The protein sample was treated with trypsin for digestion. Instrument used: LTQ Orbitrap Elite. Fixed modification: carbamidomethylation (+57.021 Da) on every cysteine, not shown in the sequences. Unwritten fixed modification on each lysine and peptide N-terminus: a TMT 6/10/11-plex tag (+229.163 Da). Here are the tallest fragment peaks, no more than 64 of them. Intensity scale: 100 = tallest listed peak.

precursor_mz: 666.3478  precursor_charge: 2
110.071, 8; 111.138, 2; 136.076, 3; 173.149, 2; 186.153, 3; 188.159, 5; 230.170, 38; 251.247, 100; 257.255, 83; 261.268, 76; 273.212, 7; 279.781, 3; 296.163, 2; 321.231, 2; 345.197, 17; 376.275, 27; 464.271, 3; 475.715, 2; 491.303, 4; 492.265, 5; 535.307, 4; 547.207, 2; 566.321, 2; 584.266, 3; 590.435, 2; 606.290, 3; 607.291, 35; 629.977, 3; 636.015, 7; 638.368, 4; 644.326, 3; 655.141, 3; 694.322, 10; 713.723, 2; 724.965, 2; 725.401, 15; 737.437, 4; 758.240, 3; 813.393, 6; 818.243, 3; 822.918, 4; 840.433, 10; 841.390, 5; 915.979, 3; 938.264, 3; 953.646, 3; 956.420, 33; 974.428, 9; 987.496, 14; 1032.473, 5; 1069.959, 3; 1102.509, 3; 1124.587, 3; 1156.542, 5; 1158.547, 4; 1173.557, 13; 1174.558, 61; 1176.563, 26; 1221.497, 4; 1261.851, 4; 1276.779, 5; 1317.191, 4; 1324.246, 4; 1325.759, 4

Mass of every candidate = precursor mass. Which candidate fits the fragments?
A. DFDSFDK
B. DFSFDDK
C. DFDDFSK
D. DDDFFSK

Answer: A
The number of matched b and y ions is 12 for A, 8 for B, 8 for C and 4 for D.

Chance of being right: 99%
Ions assigned: whole tag = 230.170, b1 = 345.197, y1 = 376.275, a2 = 464.271, y2 = 491.303, b2 = 492.265, b3 = 607.291, y3 = 638.368, b4 = 694.322, y4 = 725.401, a5 = 813.393, y5 = 840.433, b5 = 841.390, b6 = 956.420, y6 = 987.496